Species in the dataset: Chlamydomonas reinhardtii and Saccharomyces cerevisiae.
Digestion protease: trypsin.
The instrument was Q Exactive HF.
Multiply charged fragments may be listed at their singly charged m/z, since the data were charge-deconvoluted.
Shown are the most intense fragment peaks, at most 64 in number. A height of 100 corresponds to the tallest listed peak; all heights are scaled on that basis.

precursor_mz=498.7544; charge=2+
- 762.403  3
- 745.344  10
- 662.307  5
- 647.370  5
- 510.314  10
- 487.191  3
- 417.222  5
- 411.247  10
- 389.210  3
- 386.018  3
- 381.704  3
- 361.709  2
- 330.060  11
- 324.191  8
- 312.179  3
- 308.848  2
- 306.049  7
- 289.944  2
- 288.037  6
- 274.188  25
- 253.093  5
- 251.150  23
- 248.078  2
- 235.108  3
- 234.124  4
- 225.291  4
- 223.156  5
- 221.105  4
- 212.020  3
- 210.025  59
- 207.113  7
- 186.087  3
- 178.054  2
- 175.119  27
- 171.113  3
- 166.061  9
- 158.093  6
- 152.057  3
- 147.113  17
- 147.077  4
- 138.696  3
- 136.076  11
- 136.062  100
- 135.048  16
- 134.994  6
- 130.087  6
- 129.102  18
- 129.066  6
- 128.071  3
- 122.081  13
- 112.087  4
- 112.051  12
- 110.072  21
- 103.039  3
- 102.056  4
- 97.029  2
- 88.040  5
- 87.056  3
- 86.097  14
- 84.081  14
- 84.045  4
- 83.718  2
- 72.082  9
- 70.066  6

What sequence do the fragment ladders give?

Since the precursor at m/z 498.7544 has charge 2+, its neutral mass is 995.494 Da.

With water plus a proton (19.018) as the starting point, the y ladder from the C-terminus reads:
y1 175.119: +156.101 = R
y2 312.179: +137.060 = H
y3 411.247: +99.068 = V
y4 510.314: +99.067 = V
y5 647.370: +137.056 = H
y6 762.403: +115.033 = D
Subtracting the last y ion from MH+: 234.10 = a gap that fits A + Y, or F + S, or H + P (order open)

In the b series, reading runs from the N-terminus and begins at a proton (1.007):
b2 235.108: +234.101 = a gap that fits A + Y, or F + S, or H + P (order open)
b4 487.191: +252.083 = a gap that fits D + H (order open)

So far the sequence reads [234.101]DHVVHR, with masses in place of the unread parts.

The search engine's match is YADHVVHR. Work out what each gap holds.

234.101 = YA (calculated 234.100)
Total: 995.494 Da calculated, 995.494 Da from the precursor.

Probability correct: 99%
Interpreted peaks: {"175.119": "y1", "110.072": "Imm-H", "136.076": "Imm-Y", "510.314": "y4", "411.247": "y3", "72.082": "Imm-V", "324.191": "y5²⁺", "207.113": "a2", "158.093": "y1-NH3", "647.370": "y5", "417.222": "y7²⁺", "88.040": "Imm-D", "112.087": "Imm-R-NH3", "762.403": "y6", "235.108": "b2", "312.179": "y2", "487.191": "b4", "381.704": "y6²⁺"}